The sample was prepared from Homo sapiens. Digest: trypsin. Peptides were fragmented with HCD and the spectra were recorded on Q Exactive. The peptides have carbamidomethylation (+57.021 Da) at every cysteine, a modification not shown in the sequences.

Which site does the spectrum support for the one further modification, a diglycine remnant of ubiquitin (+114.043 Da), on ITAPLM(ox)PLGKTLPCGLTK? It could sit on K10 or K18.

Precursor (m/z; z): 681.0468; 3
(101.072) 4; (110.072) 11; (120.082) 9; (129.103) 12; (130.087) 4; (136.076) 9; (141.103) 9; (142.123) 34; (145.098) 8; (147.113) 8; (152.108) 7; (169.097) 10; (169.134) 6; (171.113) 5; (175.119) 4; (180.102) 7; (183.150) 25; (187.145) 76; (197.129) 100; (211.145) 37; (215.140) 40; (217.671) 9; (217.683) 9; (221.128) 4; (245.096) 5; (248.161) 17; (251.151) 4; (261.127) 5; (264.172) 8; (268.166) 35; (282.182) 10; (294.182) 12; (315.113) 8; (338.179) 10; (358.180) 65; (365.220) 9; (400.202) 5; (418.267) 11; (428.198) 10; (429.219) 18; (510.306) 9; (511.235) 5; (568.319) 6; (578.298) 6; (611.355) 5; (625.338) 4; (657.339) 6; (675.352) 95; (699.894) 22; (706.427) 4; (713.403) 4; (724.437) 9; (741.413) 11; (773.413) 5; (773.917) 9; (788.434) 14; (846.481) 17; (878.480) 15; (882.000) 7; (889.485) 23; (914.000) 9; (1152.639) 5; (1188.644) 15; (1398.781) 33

Placement on K10 fits y2 at 248.161, y6 at 675.352 and y8 at 889.485; placement on K18 does not. Answer: K10 (ITAPLM(ox)PLGK(gg)TLPCGLTK).

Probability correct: 99%
Matched peaks: 147.113 y1, 248.161 y2, 418.267 y4, 578.298 y5, 675.352 y6, 338.179 y6 2+, 788.434 y7, 889.485 y8, 1188.644 y10, 1398.781 y12, 699.894 y12 2+, 773.413 y13 2+, 878.480 y15 2+, 914.000 y16 2+, 215.140 b2, 1152.639 b10, 129.103 y1-H2O, 130.087 y1-NH3, 657.339 y6-H2O, 741.413 y13-CH4SO 2+, 846.481 y15-CH4SO 2+, 882.000 y16-CH4SO 2+, 197.129 b2-H2O, 268.166 b3-H2O, 365.220 b4-H2O, 625.338 b6-H2O, 568.319 b10-NH3 2+, 187.145 a2, 141.103 AP-CO internal, 169.097 AP internal, 171.113 LG internal, 183.150 PL-CO internal, 211.145 PL internal, 245.096 M(ox)P internal, 261.127 LM(ox) internal, 282.182 APL internal, 315.113 PCG internal, 358.180 PLM(ox) internal, 428.198 LPCG internal, 429.219 APLM(ox) internal, 510.306 PLGK(gg) internal, 611.355 PLGK(gg)T internal, 724.437 PLGK(gg)TL internal, 773.917 y13 2+ iso1